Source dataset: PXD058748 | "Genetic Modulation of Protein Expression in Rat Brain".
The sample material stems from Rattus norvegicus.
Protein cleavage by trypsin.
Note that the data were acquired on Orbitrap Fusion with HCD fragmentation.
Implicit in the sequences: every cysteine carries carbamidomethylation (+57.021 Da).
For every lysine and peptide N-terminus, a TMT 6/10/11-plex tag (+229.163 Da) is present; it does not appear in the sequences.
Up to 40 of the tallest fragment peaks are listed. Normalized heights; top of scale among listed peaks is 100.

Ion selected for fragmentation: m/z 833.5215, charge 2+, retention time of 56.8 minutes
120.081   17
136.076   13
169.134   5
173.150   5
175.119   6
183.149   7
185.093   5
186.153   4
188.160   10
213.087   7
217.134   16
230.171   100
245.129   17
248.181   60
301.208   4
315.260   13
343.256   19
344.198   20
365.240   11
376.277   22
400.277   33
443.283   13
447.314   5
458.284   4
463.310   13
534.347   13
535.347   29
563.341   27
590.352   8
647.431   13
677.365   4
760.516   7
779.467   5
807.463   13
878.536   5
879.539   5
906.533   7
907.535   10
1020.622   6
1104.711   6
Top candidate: LGYPFVIIASK
ID confidence: 99%
Formula: C76[13C]8H134N14[15N]2O18; Intensity explained: 69%; Bonds covered: 9 of 10; Order not shown by the fragments: P4-F5
Peak identities: 120.081: imm(F) | 136.076: imm(Y) | 217.134: internal PF-CO | 230.171: tag ion | 245.129: internal PF | 315.260: a1 | 343.256: b1 | 344.198: internal PFV | 376.277: y1 | 400.277: b2 | 463.310: y2 | 534.347: y3 | 535.347: a3 | 563.341: b3 | 647.431: y4 | 760.516: y5 | 779.467: a5 | 807.463: b5 | 878.536: a6 | 879.539: a6 M+1 | 906.533: b6